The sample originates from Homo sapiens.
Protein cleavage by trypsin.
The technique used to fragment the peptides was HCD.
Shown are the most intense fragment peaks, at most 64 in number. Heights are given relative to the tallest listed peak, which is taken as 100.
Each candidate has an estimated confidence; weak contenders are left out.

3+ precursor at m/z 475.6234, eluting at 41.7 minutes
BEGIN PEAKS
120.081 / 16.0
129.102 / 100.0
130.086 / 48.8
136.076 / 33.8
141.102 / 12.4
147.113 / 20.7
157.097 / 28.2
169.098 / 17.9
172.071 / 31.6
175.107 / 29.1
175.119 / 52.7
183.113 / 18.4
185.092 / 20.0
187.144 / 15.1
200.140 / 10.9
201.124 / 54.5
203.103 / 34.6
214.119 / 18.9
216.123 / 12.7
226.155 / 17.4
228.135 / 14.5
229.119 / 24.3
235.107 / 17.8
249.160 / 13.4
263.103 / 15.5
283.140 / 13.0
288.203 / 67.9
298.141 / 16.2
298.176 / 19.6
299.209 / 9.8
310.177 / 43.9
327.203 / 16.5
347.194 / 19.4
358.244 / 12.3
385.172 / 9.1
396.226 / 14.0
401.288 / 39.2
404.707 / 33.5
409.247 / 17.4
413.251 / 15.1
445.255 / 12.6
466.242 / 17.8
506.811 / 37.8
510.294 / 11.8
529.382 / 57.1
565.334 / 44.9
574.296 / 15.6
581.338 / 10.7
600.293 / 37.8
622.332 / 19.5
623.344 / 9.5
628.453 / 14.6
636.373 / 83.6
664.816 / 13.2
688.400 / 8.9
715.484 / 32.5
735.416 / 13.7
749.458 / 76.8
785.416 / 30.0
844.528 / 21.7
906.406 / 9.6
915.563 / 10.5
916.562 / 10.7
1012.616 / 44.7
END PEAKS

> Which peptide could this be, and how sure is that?
KGNLPAESVKILR (0.99)

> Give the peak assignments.
ion	m/z
y2	288.203
y4	529.382
y1	175.119
y9	1012.616
y3	401.288
y9++	506.811
y6	715.484
y7	844.528
b2-NH3	169.098
internal PAE	298.141
b4	413.251
y5	628.453
b4-NH3	396.226
b3-NH3	283.140
y6++	358.244
b6	581.338
y8 13C	916.562
y8	915.563
internal PAES	385.172

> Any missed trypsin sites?
The chain stayed uncut after K1 and K10, which makes 2.

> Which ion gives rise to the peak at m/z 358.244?
The peak at m/z 358.244 is y6++: the last 6 residues (SVKILR), charge 2+.

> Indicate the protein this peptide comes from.
Homeobox protein TGIF2LX (TGIF2LX, Q8IUE1), residues 54 to 66 (not unique: other genes encoding it, 1).

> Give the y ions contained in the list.
y1, y2, y3, y4, y5, y6, y7, y8 and y9.